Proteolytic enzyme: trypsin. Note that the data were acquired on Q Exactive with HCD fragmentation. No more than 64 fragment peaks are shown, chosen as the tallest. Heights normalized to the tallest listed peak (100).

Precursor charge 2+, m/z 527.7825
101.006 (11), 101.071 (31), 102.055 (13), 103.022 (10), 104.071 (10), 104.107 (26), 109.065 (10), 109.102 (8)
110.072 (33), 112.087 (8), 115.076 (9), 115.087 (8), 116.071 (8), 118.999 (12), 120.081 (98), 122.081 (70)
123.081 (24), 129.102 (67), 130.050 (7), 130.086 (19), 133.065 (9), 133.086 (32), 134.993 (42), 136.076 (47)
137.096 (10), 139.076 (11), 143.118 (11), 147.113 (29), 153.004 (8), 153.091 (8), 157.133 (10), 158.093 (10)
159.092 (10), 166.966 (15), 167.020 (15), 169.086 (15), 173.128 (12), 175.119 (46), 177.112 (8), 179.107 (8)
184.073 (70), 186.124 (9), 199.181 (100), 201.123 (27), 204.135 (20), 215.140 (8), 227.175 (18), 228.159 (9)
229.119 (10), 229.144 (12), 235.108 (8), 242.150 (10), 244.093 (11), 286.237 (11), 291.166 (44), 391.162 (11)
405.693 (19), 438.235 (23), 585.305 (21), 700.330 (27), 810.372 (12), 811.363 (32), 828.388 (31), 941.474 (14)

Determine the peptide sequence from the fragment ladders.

Neutral precursor mass: 1053.550 Da, from m/z 527.7825 at charge 2+.

y series, C-terminal residue first, counted from water plus a proton (19.018):
y1 147.113: +128.095 = K
y2 204.135: +57.022 = G
y3 291.166: +87.031 = S
y4 438.235: +147.069 = F
y5 585.305: +147.070 = F
y6 700.330: +115.025 = D
y7 828.388: +128.058 = Q
y8 941.474: +113.086 = L/I
Gap from the last y ion to MH+: 113.08 = L/I

Peptide matched to the spectrum: LLQDFFSGK, computed mass 1053.549 Da. Caveat: nothing in these steps tells L from I.

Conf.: 0.99
Fragment matches:
* 101.071 = immonium Q
* 120.081 = immonium F
* 129.102 = y1-H2O
* 130.086 = y1-NH3
* 147.113 = y1
* 186.124 = y2-H2O
* 199.181 = a2
* 204.135 = y2
* 227.175 = b2
* 291.166 = y3
* 391.162 = internal QDF
* 405.693 = y7-H2O 2+
* 438.235 = y4
* 585.305 = y5
* 700.330 = y6
* 810.372 = y7-H2O
* 811.363 = y7-NH3
* 828.388 = y7
* 941.474 = y8